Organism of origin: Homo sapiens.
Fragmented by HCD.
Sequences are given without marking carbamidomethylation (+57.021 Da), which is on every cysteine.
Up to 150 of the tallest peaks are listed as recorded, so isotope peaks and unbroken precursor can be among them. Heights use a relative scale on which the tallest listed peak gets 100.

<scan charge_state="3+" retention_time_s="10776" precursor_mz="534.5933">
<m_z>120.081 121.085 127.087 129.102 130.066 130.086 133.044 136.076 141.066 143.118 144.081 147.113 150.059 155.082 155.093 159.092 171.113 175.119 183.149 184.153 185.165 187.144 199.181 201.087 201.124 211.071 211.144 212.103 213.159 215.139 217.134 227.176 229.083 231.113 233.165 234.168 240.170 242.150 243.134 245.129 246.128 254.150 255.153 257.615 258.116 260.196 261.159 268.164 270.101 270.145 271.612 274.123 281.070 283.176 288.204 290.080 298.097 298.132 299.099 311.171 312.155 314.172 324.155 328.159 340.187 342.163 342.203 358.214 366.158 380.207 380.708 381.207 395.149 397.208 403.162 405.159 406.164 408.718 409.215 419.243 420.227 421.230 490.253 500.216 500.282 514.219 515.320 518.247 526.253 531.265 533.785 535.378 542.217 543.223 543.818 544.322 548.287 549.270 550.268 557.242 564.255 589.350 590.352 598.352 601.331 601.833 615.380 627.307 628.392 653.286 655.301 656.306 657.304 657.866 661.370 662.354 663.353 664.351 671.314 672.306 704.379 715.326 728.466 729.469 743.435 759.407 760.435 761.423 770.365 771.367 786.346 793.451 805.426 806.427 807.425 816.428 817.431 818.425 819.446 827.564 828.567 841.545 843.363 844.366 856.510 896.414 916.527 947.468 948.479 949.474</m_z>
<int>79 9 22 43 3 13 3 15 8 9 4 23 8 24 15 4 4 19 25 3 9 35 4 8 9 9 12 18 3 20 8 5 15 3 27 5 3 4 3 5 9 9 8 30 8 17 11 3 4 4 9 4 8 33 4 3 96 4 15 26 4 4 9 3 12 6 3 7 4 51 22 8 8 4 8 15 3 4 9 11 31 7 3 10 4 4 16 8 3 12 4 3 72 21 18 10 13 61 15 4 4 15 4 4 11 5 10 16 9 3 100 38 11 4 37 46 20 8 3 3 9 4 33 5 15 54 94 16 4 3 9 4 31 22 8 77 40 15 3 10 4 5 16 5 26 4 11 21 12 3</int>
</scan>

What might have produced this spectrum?
HCPFLMGPIECLK
Confidence in the match: almost certain, 99%

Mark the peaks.
655.301 b5 | 298.097 b2 | 120.081 immonium F | 816.428 y7 | 542.217 b4 | 549.270 y4 | 759.407 y6 | 380.207 y6++ | 662.354 y5 | 129.102 y1-H2O | 817.431 y7 13C | 656.306 b5 13C | 420.227 y3 | 233.165 int. FL-CO | 183.149 int. PI-CO | 155.082 int. GP | 147.113 y1 | 127.087 int. GP-CO | 380.708 y6++ 13C | 947.468 y8 | 543.223 b4 13C | 215.139 int. IE-CO | 663.353 y5 13C | 260.196 y2 | 627.307 a5 | 843.363 b7 | 405.159 int. CPF | 299.099 b2 13C | 130.086 y1-NH3 | 948.479 y8 13C | 531.265 y4-H2O | 211.144 int. PI | 340.187 int. PIE | 261.159 int. FL | 657.304 b5 13C2 | 500.216 int. PIEC | 121.085 immonium F 13C | 786.346 b6 | 271.612 b4++ | 246.128 int. CL-CO | 518.247 b9-H2O++ | 403.162 int. IEC | 381.207 y6++ 13C2 | 217.134 int. PF-CO | 664.351 y5 13C2 | 395.149 b3 | 421.230 y3 13C | 358.214 int. PFL | 245.129 int. PF | 234.168 int. FL-CO 13C | 844.366 b7 13C | 270.101 a2 | 514.219 a4 | 274.123 int. CL | 408.718 y7++ | 397.208 int. GPIE | 949.474 y8 13C2 | 184.153 int. PI-CO 13C | 290.080 int. EC | 243.134 int. IE | 406.164 int. CPF 13C | 133.044 immonium C(cam) | 268.164 int. GPI

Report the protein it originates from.
Nck-associated protein 1-like (NCKAP1L, P55160), residues 932 to 944.

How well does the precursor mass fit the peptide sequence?
The deviation from the calculated m/z of 534.5927 is +1.0 ppm.